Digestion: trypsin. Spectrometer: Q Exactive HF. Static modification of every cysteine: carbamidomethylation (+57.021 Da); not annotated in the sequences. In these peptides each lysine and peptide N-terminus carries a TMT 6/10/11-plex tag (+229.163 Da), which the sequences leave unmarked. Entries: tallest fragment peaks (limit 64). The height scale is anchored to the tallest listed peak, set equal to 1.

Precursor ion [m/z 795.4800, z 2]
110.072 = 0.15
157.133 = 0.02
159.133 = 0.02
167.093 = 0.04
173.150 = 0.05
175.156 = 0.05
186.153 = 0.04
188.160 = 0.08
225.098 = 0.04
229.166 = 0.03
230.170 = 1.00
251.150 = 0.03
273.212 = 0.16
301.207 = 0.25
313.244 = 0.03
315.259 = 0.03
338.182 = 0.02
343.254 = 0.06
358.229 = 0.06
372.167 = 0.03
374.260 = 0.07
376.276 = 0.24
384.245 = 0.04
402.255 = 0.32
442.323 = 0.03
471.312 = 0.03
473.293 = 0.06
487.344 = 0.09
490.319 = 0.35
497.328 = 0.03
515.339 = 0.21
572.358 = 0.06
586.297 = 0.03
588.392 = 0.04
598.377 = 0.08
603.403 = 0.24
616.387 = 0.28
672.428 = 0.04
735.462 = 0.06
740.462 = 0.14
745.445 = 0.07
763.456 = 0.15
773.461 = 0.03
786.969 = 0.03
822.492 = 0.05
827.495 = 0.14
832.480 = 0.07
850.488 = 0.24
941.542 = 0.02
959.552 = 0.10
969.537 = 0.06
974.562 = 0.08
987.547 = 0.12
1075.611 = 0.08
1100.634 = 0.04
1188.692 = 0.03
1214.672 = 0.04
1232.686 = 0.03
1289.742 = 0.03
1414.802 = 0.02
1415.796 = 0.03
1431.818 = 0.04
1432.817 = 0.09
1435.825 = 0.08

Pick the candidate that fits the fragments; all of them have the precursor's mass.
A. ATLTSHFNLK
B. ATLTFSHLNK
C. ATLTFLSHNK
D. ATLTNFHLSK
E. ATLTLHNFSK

Answer: B

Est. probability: 0.99
Labelled peaks: 376.276: y1, 490.319: y2, 603.403: y3, 740.462: y4, 827.495: y5, 974.562: y6, 1075.611: y7, 1188.692: y8, 1289.742: y9, 301.207: b1, 402.255: b2, 515.339: b3, 616.387: b4, 763.456: b5, 850.488: b6, 987.547: b7, 1100.634: b8, 1214.672: b9, 473.293: y2-NH3, 384.245: b2-H2O, 497.328: b3-H2O, 598.377: b4-H2O, 745.445: b5-H2O, 832.480: b6-H2O, 969.537: b7-H2O, 273.212: a1, 374.260: a2, 487.344: a3, 588.392: a4, 735.462: a5, 822.492: a6, 959.552: a7, 786.969: p-NH3++, 225.098: int(SH), 251.150: int(HL), 338.182: int(SHL), 372.167: int(FSH), 110.072: immonium H, 230.170: whole tag